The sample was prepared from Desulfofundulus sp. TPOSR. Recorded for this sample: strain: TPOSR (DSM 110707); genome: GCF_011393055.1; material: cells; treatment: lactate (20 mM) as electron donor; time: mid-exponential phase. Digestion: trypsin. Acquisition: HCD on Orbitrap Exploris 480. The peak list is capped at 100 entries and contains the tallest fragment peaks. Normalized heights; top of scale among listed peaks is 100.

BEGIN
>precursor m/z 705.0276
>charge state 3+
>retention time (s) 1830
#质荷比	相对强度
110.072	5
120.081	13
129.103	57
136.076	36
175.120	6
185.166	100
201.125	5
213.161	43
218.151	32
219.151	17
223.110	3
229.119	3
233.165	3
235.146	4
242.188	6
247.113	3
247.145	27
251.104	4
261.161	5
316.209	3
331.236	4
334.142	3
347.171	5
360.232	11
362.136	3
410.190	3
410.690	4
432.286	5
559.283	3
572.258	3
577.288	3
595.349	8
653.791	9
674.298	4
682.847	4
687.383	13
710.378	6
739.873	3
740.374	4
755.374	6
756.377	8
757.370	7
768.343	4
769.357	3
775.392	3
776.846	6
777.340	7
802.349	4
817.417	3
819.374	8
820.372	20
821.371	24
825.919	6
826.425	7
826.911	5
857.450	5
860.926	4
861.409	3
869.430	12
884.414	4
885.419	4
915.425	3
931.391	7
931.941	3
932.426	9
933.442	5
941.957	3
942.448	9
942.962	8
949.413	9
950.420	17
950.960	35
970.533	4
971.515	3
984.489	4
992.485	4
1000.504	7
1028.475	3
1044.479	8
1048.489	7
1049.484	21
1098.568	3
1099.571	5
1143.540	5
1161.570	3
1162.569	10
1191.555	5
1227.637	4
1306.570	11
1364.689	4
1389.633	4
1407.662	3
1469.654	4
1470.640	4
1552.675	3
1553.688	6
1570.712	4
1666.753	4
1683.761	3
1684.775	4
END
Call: IVYSTANHQELFDYTIKA
How sure: confident
Could also be: none close
Modified residues: none
Elemental formula: C97H145N23O30
Bonds covered: 16 of 17
Termini: one end was not made by the enzyme
Matched peaks: {"218.15": "y2", "331.24": "y3", "432.29": "y4", "595.35": "y5", "710.38": "y6", "857.45": "y7", "970.53": "y8", "1099.57": "y9", "1227.64": "y10", "1364.69": "y11", "682.85": "y11^2", "739.87": "y12^2", "775.39": "y13^2", "825.92": "y14^2", "869.43": "y15^2", "950.96": "y16^2", "1000.50": "y17^2", "213.16": "b2", "1143.54": "b10", "201.13": "y2-NH3", "817.42": "y14-NH3^2", "860.93": "y15-NH3^2", "941.96": "y16-H2O^2", "942.45": "y16-NH3^2", "185.17": "a2", "223.11": "internal-YS-CO", "233.17": "internal-LF-CO", "242.19": "internal-IK", "251.10": "internal-YS", "261.16": "internal-LF", "110.07": "imm H", "120.08": "imm F", "136.08": "imm Y", "740.37": "y12^2 iso1", "826.43": "y14^2 iso1"}